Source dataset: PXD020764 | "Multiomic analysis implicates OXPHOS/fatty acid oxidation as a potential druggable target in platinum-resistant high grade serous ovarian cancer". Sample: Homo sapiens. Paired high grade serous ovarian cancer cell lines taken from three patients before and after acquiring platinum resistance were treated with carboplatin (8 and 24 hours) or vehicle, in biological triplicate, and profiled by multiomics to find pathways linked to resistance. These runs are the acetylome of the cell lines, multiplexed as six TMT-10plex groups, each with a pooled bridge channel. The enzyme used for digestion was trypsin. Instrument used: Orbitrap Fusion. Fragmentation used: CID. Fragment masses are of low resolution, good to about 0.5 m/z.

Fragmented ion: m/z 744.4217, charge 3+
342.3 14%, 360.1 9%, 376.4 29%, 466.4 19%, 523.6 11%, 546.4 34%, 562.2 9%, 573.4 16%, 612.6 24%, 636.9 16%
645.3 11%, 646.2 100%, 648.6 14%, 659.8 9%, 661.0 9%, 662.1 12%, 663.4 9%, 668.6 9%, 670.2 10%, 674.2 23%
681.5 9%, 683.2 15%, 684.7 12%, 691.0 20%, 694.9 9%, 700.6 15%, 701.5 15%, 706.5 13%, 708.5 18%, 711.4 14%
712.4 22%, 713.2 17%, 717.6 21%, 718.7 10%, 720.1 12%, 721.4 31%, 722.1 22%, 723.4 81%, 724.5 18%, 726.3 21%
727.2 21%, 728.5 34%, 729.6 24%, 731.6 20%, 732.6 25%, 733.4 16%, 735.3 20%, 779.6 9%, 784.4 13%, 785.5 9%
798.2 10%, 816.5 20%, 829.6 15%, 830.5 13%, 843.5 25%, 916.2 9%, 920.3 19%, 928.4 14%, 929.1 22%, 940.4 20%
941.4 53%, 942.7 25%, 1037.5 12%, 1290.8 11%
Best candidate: [TMT6plex]-ETITAPVPFDFTHK[Acetyl]K[TMT6plex] (confident)
Mods: a TMT 6/10/11-plex tag on the N-terminus, acetylation on K14 and a TMT 6/10/11-plex tag on K15
Elemental formula: C99[13C]8H165N21[15N]2O28
Theoretical neutral mass: 2230.2404 Da
Bond coverage: 8 of 14
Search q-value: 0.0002
Source protein: Elongation factor G, mitochondrial (GFM1, Q96RP9)
Observed mass: 2230.243 Da
Assignments: 646.2 is y(8)^2; 941.4 is b(7); 546.4 is y(2); 376.4 is y(1); 843.5 is b(13)^2; 674.2 is b(4); 466.4 is y(5)^2; 573.4 is b(3); 683.2 is y(3); 342.3 is y(3)^2; 784.4 is y(4); 1290.8 is y(8); 779.6 is y(11)^2